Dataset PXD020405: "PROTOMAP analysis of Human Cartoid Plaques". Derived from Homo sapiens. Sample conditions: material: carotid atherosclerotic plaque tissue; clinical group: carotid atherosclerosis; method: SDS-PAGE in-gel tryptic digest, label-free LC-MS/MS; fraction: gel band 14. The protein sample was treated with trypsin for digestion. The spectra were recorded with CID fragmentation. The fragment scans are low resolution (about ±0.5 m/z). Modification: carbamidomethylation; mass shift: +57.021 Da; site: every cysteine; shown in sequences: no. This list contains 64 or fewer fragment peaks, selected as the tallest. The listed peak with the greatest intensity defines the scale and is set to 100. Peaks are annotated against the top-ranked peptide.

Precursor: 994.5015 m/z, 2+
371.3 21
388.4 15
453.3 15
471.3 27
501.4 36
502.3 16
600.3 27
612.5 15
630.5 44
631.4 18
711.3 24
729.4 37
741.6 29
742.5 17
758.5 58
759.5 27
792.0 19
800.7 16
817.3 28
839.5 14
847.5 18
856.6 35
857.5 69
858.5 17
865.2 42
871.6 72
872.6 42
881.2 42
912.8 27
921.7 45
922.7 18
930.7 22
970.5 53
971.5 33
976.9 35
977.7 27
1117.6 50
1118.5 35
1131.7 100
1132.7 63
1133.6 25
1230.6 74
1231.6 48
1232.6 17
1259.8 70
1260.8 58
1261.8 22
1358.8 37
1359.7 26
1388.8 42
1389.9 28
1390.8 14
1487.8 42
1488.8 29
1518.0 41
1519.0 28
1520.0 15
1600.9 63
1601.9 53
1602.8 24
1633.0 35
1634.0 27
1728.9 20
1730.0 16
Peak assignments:
388.4  y3
501.4  y4
630.5  y5
758.5  y6
871.6  y7
1131.7  y9
1259.8  y10
1388.8  y11
1518.0  y12
1633.0  y13
817.3  y13++
881.2  y14++
471.3  b4
600.3  b5
729.4  b6
857.5  b7
1117.6  b9
1230.6  b10
1358.8  b11
1487.8  b12
1600.9  b13
1728.9  b14
865.2  b14++
921.7  b15++
371.3  y3-NH3
612.5  y5-H2O
741.6  y6-NH3
453.3  b4-H2O
711.3  b6-H2O
839.5  b7-H2O
970.5  b8-H2O
502.3  y4 iso1
631.4  y5 iso1
742.5  y6-NH3 iso1
759.5  y6 iso1
858.5  b7 iso1
872.6  y7 iso1
971.5  b8-H2O iso1
1118.5  b9 iso1
1132.7  y9 iso1
1231.6  b10 iso1
1260.8  y10 iso1
1359.7  b11 iso1
1389.9  y11 iso1
1488.8  b12 iso1
1519.0  y12 iso1
1601.9  b13 iso1
1634.0  y13 iso1
1730.0  b14 iso1
Peptide call: [Formyl]-AQKDEEKMEIQEIQLK, probability 0.90
PTMs: formylation on the N-terminus
Theoretical neutral mass: 1986.9932 Da
Cleavages seen: 13 of 15
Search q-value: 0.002
Taxon: Homo sapiens
Residues the ladder does not order: A1-Q2, M8-E9